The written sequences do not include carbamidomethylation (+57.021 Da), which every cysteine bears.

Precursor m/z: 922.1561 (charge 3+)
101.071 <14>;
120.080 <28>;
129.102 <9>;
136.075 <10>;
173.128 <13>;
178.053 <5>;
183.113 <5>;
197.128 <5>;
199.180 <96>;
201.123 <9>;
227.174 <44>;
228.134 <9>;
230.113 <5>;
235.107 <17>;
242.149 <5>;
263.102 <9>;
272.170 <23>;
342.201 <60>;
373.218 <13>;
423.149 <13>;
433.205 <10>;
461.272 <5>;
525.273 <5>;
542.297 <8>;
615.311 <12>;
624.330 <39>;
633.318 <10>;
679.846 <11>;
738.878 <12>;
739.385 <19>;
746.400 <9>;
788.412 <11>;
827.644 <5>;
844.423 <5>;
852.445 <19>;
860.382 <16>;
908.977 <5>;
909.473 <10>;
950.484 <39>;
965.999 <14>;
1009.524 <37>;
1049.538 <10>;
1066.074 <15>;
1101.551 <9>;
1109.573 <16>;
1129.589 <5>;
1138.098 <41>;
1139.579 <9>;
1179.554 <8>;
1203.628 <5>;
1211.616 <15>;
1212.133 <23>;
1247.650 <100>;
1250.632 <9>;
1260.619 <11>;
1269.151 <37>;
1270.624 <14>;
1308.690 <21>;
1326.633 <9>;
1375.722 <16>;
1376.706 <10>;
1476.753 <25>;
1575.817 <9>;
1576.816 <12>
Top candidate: LLDFGSLSNLQVTQPTVGMNFKTPR picked at isotope +1 [90%]
PTMs: none | Molecular formula: C123H199N33O37S | Theoretical neutral mass: 2762.4425 Da | Share of listed intensity explained: 82% | Bonds covered: 17 of 24 | Source protein: Small ribosomal subunit protein eS17 (RPS17, P08708) | Position in protein: 108-132 | Organism: Homo sapiens | Measured neutral mass: 2763.446 Da (M+1 peak)
Explained peaks: 1247.650 -> y11 | 199.180 -> a2 | 342.201 -> b3 | 227.174 -> b2 | 1138.098 -> y21^2 | 624.330 -> y11^2 | 950.484 -> y8 | 1269.151 -> y23^2 | 1009.524 -> y18^2 | 120.080 -> immonium F | 1476.753 -> y13 | 272.170 -> y2 | 739.385 -> y13^2 13C | 852.445 -> y15^2 | 235.107 -> int. DF-28 | 1375.722 -> y12 | 1109.573 -> y20^2 | 1066.074 -> y19^2 | 1211.616 -> y22^2 | 101.071 -> immonium Q | 965.999 -> y17^2 | 373.218 -> y3 | 173.128 -> int. SL-28 | 615.311 -> b6-18 | 1576.816 -> y14 13C | 738.878 -> y13^2 | 788.412 -> y14^2 | 679.846 -> y12-17^2 | 1260.619 -> y23-17^2 | 1049.538 -> y9 | 633.318 -> b6 | 909.473 -> y16^2 13C | 433.205 -> int. LDFG | 1575.817 -> y14 | 201.123 -> int. SL | 746.400 -> b7 | 228.134 -> int. NL | 263.102 -> int. DF | 242.149 -> int. LQ | 908.977 -> y16^2 | 1129.589 -> y21-17^2 | 183.113 -> int. SL-18 | 230.113 -> int. TQ | 525.273 -> y9^2

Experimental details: The specimen is from Homo sapiens. Sample details: material: UPS1 protein standard spike-in; dose: 100 fmol UPS1; method: Q Exactive shotgun LC-MS/MS. The digesting enzyme was trypsin. Tandem mass spectra were obtained by HCD.